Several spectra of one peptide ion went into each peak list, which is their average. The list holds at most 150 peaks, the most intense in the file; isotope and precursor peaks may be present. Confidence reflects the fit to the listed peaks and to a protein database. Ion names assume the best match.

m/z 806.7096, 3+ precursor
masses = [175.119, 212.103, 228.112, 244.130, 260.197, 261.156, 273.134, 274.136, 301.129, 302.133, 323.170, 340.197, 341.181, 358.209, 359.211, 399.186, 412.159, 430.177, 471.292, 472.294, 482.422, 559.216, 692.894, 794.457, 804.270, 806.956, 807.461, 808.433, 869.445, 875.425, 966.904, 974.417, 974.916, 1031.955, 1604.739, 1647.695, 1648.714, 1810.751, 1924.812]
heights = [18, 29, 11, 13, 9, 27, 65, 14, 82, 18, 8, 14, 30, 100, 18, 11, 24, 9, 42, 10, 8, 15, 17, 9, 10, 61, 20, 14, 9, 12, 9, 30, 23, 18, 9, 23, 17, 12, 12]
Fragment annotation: PN internal 212.103, y2-17 244.130, y2 261.156, a2 273.134, a2 M+1 274.136, b2 301.129, VSD internal 302.133, y3-18 340.197, y3-17 341.181, y3 358.209, y3 M+1 359.211, PVSD internal 399.186, b3-18 412.159, y4 471.292, y4 M+1 472.294, b4 559.216, b16(2+) 974.417, b16(2+) M+1 974.916
Candidate sequences:
1. HYEEQNENAMRFPVSDLPNK [90%]
Modifications: none
Calculated monoisotopic mass: 2417.1070 Da
Bond coverage: 5 of 19
Order not shown by the fragments: H1-Y2, Q5-D16, N19-K20

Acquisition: Sample organism: Escherichia coli. Which fragmentation method? HCD.